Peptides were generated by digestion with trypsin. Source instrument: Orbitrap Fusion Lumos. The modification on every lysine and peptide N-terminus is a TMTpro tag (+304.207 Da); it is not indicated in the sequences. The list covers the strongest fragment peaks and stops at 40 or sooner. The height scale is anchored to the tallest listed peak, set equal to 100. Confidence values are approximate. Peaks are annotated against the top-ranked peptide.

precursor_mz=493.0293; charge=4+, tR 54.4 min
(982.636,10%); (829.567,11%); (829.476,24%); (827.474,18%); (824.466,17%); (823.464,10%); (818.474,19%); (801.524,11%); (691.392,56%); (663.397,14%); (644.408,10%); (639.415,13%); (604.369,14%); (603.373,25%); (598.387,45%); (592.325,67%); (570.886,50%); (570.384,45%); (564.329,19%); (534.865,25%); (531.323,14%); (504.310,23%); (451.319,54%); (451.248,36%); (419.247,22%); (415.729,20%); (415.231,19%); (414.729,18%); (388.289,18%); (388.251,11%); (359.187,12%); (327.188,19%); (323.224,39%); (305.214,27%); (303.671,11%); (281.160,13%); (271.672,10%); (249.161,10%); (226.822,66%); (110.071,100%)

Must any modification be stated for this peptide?
Reportable modification: yes; oxidation on M1.

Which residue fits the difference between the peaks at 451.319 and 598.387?
The distance between the peaks is 147.068, which fits the residue mass of phenylalanine (F), 147.068.

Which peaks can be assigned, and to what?
110.071 Imm-H, 451.319 y1+, 598.387 y2+, 451.248 b5++, 305.214 tag ion, 415.729 b4++, 818.474 y4+, 359.187 b3++

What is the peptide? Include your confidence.
M[Oxidation]HQIALHGYFK (confident, 99%)